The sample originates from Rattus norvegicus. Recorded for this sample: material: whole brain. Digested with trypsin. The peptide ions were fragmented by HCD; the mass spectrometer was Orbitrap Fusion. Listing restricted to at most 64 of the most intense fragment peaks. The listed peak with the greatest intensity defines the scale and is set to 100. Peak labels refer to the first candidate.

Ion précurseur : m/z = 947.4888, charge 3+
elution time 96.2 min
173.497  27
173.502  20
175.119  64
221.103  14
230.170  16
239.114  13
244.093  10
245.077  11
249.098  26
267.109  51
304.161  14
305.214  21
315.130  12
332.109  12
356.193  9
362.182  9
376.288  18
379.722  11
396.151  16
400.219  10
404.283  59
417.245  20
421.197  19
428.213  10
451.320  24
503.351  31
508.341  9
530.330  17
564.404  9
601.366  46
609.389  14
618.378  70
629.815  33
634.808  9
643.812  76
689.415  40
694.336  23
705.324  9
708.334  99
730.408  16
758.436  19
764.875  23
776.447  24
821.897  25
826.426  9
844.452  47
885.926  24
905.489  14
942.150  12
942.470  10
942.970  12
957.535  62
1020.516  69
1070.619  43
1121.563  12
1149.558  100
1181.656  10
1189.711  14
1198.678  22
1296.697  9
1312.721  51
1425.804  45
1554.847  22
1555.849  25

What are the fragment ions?
175.119: y1 | 304.161: y2 | 417.245: y3 | 530.330: y4 | 601.366: y5 | 730.408: y6 | 844.452: y7 | 957.535: y8 | 1070.619: y9 | 1198.678: y10 | 1312.721: y11 | 1425.804: y12 | 1554.847: y13 | 404.283: b1 | 503.351: b2 | 618.378: b3 | 689.415: b4 | 776.447: b5 | 905.489: b6 | 1020.516: b7 | 1149.558: b8 | 643.812: b9 2+ | 708.334: b10 2+ | 764.875: b11 2+ | 821.897: b12 2+ | 885.926: b13 2+ | 942.470: b14 2+ | 400.219: y3-NH3 | 1181.656: y10-NH3 | 758.436: b5-H2O | 634.808: b9-H2O 2+ | 376.288: a1 | 1121.563: a8 | 239.114: int EH-CO | 244.093: int NE | 245.077: int ED | 249.098: int EH-H2O | 267.109: int EH | 315.130: int NEA | 332.109: int SED | 356.193: int LNQ | 396.151: int EHE | 428.213: int LNEA | 305.214: cleaved tag | 942.970: b14 2+ 13C | 1555.849: y13 13C

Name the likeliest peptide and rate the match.
[TMTpro]-VVDASEDEHELNQLLNEALLER
ID confidence: 0.99
Alternative assignments: none close